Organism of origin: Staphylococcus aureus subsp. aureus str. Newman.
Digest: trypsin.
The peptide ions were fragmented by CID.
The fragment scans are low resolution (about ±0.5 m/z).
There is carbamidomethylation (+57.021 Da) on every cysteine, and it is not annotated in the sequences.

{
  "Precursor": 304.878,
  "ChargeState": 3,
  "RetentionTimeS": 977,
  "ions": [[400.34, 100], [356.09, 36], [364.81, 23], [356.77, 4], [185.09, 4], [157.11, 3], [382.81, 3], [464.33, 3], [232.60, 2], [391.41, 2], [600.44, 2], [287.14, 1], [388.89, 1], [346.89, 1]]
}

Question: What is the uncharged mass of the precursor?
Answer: The value is 911.612 Da, the product of (m/z − 1.00728) and 3.

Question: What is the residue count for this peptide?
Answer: Residues: 8.

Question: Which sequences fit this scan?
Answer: IAQK(+8.01)PIVK(+8.01)
Posterior probability: 99%

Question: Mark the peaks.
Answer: 185.09 b2, 232.60 y4^2, 364.81 y6^2, 400.34 y7^2, 464.33 y4, 600.44 y5

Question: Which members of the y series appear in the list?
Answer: y4, y5, y6 and y7.

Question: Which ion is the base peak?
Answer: m/z 400.34 = y7^2; the last 7 residues (AQKPIVK), charge 2+.